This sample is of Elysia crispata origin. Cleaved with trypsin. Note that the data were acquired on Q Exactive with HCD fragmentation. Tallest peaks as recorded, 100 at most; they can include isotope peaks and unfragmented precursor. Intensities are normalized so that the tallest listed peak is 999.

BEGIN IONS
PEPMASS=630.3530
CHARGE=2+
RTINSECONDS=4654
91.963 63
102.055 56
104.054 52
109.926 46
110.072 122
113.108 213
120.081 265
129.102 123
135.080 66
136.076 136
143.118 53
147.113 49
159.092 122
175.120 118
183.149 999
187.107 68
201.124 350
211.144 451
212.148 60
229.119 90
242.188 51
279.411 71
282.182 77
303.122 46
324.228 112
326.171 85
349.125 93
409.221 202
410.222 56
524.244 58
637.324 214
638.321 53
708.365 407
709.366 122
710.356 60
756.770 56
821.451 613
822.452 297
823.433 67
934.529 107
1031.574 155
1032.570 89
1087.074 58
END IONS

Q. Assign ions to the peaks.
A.
175.120  y1
409.221  y3
524.244  y4
637.324  y5
708.365  y6
821.451  y7
934.529  y8
1031.574  y9
229.119  b2
326.171  b3
201.124  a2
183.149  LP-28 internal
211.144  LP internal
324.228  LPI internal
120.081  imm(F)
212.148  LP internal isotope
410.222  y3 isotope
709.366  y6 isotope
822.452  y7 isotope
1032.570  y9 isotope

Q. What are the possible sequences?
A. DLPILAIDSFR
Confidence: almost certain

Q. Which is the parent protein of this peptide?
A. Thioredoxin domain-containing protein (RRG08_029293, A0AAE1A5W1), residues 309 to 319.

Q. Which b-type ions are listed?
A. b2 and b3.

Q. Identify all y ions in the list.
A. y1, y3, y4, y5, y6, y7, y8 and y9.

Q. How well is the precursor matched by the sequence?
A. Calculated m/z 630.3533 implies an error of -0.5 ppm.